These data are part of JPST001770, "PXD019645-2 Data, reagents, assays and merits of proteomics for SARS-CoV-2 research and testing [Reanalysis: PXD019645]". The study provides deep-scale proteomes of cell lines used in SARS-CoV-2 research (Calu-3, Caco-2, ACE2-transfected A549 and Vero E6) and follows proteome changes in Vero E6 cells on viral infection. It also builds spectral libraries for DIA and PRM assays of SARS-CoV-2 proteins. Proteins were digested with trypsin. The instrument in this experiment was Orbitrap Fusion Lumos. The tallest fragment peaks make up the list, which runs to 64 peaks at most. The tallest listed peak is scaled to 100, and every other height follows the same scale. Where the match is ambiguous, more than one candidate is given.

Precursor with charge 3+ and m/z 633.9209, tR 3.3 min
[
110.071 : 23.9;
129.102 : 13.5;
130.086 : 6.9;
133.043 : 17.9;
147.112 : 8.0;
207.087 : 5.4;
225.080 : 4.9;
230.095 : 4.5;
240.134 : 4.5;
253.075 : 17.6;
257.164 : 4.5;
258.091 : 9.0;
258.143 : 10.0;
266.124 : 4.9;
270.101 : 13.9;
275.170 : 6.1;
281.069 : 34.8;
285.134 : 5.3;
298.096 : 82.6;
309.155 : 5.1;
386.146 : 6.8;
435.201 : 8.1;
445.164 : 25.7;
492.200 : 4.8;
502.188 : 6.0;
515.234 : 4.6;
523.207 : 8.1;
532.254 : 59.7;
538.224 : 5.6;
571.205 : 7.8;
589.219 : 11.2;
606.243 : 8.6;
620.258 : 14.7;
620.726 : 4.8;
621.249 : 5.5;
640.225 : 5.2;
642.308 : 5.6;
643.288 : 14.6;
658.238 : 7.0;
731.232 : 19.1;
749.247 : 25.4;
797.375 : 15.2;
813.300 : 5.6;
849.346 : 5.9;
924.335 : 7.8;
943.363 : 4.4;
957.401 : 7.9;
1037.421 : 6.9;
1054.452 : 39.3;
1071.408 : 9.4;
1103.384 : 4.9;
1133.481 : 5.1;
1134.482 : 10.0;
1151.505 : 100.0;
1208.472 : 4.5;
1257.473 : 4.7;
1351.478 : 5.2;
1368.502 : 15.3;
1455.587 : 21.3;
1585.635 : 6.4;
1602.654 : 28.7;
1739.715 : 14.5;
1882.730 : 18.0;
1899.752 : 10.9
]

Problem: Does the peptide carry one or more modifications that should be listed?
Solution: Yes (carbamidomethylation on C1, carbamidomethylation on C6, carbamidomethylation on C9 and carbamidomethylation on C13).

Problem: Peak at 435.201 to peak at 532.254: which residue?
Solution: Spacing 97.053 -> proline (P), residue mass 97.053.

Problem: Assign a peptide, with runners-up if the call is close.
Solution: C(cam)HFGSC(cam)PPC(cam)HQPC(cam)QK
How sure: very high, 99%

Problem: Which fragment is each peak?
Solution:
  110.071 imm H
  129.102 y1-H2O+
  130.086 y1-NH3+
  133.043 a1+
  147.112 y1+
  230.095 internal C(cam)P-CO
  258.091 internal C(cam)P
  258.143 y2-NH3+
  266.124 internal HQ
  270.101 a2+
  275.170 y2+
  285.134 internal HF
  298.096 b2+
  386.146 internal QPC(cam)
  435.201 y3+
  445.164 b3+
  492.200 internal PPC(cam)H
  502.188 b4+
  523.207 internal PC(cam)HQ
  532.254 y4+
  571.205 b5-H2O+
  589.219 b5+
  620.258 internal PPC(cam)HQ
  620.726 b10++
  643.288 y5-NH3+
  731.232 b6-H2O+
  749.247 b6+
  797.375 y6+
  813.300 b13++
  957.401 y7+
  1037.421 y8-NH3+
  1054.452 y8+
  1103.384 b9+
  1134.482 y9-NH3+
  1151.505 y9+
  1351.478 b11-NH3+
  1368.502 b11+
  1455.587 y12+
  1585.635 y13-NH3+
  1602.654 y13+
  1739.715 y14+
  1899.752 parent+